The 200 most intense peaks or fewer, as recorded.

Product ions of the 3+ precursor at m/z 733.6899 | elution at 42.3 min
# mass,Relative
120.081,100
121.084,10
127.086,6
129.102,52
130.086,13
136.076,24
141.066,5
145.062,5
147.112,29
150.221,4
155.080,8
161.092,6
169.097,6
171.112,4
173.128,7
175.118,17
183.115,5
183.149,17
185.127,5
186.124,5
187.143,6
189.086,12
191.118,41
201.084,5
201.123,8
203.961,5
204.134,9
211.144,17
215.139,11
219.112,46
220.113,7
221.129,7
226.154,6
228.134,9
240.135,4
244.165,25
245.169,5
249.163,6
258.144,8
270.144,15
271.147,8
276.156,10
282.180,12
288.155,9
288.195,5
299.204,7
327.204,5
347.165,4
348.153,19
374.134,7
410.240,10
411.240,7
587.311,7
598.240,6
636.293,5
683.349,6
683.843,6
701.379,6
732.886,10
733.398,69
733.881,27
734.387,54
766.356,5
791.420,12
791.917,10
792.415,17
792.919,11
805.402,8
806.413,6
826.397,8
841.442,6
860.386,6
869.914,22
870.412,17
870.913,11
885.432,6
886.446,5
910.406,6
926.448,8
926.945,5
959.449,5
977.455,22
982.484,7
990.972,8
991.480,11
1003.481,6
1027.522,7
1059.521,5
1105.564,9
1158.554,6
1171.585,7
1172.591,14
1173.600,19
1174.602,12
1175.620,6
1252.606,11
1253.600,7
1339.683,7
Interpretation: FAELSGNDIFKGDAASSNVEK
Confidence: near certain
Formula: C95H147N25O35
Error: -0.6 ppm
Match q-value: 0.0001
Precursor neutral mass: 2198.048 Da
Order not shown by the fragments: F1-A2, G6-D8, G12-D13, A14-V19
Ions assigned: imm. F = 120.081 | imm. F iso1 = 121.084 | y1-18 = 129.102 | y1-17 = 130.086 | int SG = 145.062 | y1 = 147.112 | int LS-28 = 173.128 | int KG = 186.124 | a2 = 191.118 | int AE = 201.084 | int LS = 201.123 | b2 = 219.112 | b2 iso1 = 220.113 | y2-18 = 258.144 | y2 = 276.156 | b3 = 348.153 | y13^2 = 683.349 | y8 = 805.402 | y16^2 = 826.397 | y17^2 = 869.914 | y17^2 iso1 = 870.412 | y17^2 iso2 = 870.913 | y18^2 = 926.448 | y18^2 iso1 = 926.945 | y10-18 = 959.449 | y10 = 977.455 | y19-17^2 = 982.484 | y19^2 = 990.972 | y19^2 iso1 = 991.480 | y11 = 1105.564 | y12 = 1252.606 | y12 iso1 = 1253.600

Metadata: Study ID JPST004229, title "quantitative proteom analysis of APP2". Sample origin: Arabidopsis thaliana. Proteins were cut into peptides with trypsin. Instrument: Orbitrap Exploris 480, HCD.